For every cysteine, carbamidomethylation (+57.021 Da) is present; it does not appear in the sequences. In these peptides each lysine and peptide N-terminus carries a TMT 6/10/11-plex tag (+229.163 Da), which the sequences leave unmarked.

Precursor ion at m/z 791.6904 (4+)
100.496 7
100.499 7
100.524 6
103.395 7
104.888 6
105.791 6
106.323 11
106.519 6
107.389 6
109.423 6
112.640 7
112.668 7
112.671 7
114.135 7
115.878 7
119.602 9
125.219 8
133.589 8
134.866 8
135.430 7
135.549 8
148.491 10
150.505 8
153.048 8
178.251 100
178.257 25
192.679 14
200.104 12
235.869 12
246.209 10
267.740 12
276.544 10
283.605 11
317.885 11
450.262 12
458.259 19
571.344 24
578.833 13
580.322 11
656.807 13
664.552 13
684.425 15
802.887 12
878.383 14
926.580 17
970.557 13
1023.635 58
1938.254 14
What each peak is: 458.259: b2 | 571.344: b3 | 684.425: b4 | 926.580: y8 | 970.557: b7 | 1023.635: y9
Leading candidate: NNILSQAAQAM[Oxidation]LAQANQQPQGVLQLLR
How sure: about even
Neutral mass: 3162.732 Da

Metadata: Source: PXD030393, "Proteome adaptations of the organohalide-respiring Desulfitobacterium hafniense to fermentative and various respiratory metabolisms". Sample organism: Desulfitobacterium hafniense DCB-2. The protease used was trypsin. The instrument was Orbitrap Fusion Lumos, and the fragmentation method was HCD.